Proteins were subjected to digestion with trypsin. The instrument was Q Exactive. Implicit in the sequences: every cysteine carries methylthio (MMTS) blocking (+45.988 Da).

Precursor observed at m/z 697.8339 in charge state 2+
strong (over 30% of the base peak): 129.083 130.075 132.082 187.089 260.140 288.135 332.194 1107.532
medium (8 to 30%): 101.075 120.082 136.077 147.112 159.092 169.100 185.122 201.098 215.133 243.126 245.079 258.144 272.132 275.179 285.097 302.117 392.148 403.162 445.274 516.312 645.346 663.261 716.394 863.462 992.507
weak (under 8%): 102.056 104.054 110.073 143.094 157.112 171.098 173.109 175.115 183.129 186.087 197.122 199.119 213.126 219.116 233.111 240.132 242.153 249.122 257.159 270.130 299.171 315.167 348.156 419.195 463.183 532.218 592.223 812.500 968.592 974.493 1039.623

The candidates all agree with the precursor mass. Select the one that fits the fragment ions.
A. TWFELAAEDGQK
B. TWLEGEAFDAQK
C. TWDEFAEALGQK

TWDEFAEALGQK (C).

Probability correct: 99%
Peaks accounted for: 260.140 is a2, 288.135 is b2, 332.194 is y3, 1107.532 is y10, 159.092 is immonium W, 516.312 is y5, 445.274 is y4, 716.394 is y7, 120.082 is immonium F, 147.112 is y1, 863.462 is y8, 403.162 is b3, 992.507 is y9, 258.144 is y2-NH3, 245.079 is internal DE, 392.148 is internal DEF, 102.056 is immonium E, 463.183 is internal DEFA, 186.087 is internal GQ, 257.159 is y2-H2O, 348.156 is internal EFA, 419.195 is internal FAEA, 315.167 is y3-NH3, 299.171 is internal LGQ, 974.493 is y9-H2O